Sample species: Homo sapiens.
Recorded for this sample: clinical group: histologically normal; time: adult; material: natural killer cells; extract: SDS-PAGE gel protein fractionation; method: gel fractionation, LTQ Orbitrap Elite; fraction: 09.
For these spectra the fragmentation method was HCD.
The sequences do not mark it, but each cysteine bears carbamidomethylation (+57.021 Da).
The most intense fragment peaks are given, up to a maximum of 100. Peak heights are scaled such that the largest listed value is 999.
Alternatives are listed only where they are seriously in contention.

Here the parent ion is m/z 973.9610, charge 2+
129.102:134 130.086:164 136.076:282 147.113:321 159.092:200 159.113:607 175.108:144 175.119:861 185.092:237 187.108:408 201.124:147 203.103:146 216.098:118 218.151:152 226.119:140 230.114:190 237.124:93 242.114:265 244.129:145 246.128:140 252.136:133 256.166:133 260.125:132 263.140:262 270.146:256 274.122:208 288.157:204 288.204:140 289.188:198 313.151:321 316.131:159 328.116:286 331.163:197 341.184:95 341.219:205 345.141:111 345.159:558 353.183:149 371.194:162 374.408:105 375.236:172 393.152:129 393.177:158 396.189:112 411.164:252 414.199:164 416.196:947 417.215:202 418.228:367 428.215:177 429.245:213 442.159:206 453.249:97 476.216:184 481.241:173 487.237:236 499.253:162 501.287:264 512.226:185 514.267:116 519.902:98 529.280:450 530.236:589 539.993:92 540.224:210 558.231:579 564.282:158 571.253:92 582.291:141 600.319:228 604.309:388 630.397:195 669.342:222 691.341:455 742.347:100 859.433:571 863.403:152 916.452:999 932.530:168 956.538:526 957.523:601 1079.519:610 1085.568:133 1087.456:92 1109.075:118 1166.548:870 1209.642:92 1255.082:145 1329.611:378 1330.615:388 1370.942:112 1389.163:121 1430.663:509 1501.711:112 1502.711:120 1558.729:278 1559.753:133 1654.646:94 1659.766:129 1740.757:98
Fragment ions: 147.113 [y1], 218.151 [y2], 289.188 [y3], 418.228 [y4], 604.309 [y5], 691.341 [y6], 859.433 [y8], 916.452 [y9], 1079.519 [y10], 1166.548 [y11], 1329.611 [y12], 1430.663 [y13], 1501.711 [y14], 1558.729 [y15], 1659.766 [y16], 187.108 [b2], 288.157 [b3], 129.102 [y1-H2O], 130.086 [y1-NH3], 201.124 [y2-NH3], 742.347 [y14-H2O^2], 270.146 [b3-H2O], 371.194 [b4-H2O], 428.215 [b5-H2O], 499.253 [b6-H2O], 159.113 [a2], 226.119 [internal GPA], 230.114 [internal TGA], 242.114 [internal TTG-H2O], 260.125 [internal TTG], 313.151 [internal GPAS], 331.163 [internal TTGA], 345.159 [internal ASW], 393.177 [internal GATY], 571.253 [internal PASWE], 136.076 [imm. Y], 159.092 [imm. W], 1330.615 [y12 13C], 1502.711 [y14 13C]
Likeliest peptide: SVTTGATYSYGPASWEAAK - confident, 99%
Monoisotopic mass: 1945.9058 Da
Precursor mass error: +0.9 ppm
Intensity explained: 48%
Cleavages seen: 16 of 18
Source protein: A-kinase anchor protein 8 (AKAP8, O43823)
Residues: 44-62
Species: Homo sapiens
Measured neutral mass: 1945.907 Da
Order not shown by the fragments: S1-V2, P12-A13